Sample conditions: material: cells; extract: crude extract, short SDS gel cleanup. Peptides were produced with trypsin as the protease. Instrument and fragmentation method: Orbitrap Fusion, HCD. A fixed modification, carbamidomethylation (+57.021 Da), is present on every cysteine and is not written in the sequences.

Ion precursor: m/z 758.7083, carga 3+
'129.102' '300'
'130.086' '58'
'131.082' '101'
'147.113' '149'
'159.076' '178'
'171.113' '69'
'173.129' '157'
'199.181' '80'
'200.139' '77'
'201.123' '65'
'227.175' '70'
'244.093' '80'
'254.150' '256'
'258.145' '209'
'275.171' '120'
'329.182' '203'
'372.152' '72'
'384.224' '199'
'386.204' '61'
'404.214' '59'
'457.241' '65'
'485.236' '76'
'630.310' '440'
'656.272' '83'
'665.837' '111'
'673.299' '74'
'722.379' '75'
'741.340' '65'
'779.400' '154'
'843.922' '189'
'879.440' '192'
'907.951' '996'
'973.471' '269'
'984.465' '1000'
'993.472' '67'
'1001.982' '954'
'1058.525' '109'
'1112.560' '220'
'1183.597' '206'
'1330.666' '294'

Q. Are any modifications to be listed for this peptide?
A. No, none.

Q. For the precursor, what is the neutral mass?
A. A neutral mass of 2273.103 Da follows from (m/z − 1.00728) × 3.

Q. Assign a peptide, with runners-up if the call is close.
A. ASLGMGAENIFAKPEQPEEQK (0.99)

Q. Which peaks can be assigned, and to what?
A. 129.102: y1-H2O | 130.086: y1-NH3 | 131.082: a2 | 147.113: y1 | 159.076: b2 | 171.113: internal LG | 173.129: internal SL-CO | 200.139: internal AK | 201.123: internal SL | 244.093: internal EN | 254.150: b3-H2O | 258.145: y2-NH3 | 275.171: y2 | 329.182: b4 | 372.152: internal GAEN | 386.204: y3-H2O | 404.214: y3 | 630.310: y5 | 665.837: y11^2+ | 722.379: y12^2+ | 741.340: y6-NH3 | 779.400: y13^2+ | 843.922: y14^2+ | 879.440: y15^2+ | 907.951: y16^2+ | 973.471: y17^2+ | 984.465: y8 | 993.472: y18-NH3^2+ | 1001.982: y18^2+ | 1058.525: y19^2+ | 1112.560: y9 | 1183.597: y10 | 1330.666: y11

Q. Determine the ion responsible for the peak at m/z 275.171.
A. m/z 275.171 corresponds to y2, i.e. the last 2 residues (QK), charge 1+.

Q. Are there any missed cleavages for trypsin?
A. Zero.